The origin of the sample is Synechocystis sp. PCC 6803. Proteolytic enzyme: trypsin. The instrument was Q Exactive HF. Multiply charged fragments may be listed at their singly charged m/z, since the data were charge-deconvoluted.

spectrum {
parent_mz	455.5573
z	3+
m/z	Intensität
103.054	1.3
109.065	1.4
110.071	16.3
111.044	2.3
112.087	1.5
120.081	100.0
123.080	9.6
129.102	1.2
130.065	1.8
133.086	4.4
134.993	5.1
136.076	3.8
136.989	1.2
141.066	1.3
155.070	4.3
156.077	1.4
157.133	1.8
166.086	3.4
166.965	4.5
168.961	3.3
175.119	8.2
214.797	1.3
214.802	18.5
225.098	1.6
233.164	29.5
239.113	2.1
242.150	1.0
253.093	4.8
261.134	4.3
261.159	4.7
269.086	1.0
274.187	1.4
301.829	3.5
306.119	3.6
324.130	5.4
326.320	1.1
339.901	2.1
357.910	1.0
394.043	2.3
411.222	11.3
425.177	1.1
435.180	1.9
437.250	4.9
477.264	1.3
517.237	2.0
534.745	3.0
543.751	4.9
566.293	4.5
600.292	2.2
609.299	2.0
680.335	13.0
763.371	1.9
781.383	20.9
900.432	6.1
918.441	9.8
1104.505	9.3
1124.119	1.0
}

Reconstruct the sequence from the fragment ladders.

The precursor ion at m/z 455.5573 carries charge 3+, so its neutral mass is 1363.650 Da.

y ladder as read from the C-terminus, with water plus a proton (19.018) as the base:
y1 175.119: +156.101 = R
y2 274.187: +99.068 = V
y3 437.250: +163.063 = Y
y4 566.293: +129.043 = E
y5 680.335: +114.042 = N
y6 781.383: +101.048 = T
y7 918.441: +137.058 = H
y 1104.505: +186.064 = possibly W, or A + D, or E + G
What is left from the last y ion to MH+: 260.15 = possibly F + L/I

That gives <260.15><186.064>HTNEYVR; these steps do not settle the rest.

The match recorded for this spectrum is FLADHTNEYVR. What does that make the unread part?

260.15: FL, 260.152 by calculation
186.064: AD, 186.064 by calculation
Peptide mass: 1363.652 Da (calculated).

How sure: 99%
Identified fragments:
175.12	y1 +R
274.19	y2 +V
437.25	y3 +Y
566.29	y4 +E
680.34	y5 +N
781.38	y6 +T
918.44	y7 +H
517.24	y8++ +D
1104.51	y9 +A
609.30	y10++ +L
261.16	b2 +FL
763.37	y6-H2O
900.43	y7-H2O
543.75	y9-H2O++
600.29	y10-H2O++
233.16	a2
225.10	int. DH-CO
239.11	int. HT
253.09	int. DH
324.13	int. ADH
425.18	int. ADHT
110.07	imm H
112.09	imm R-NH3
120.08	imm F
136.08	imm Y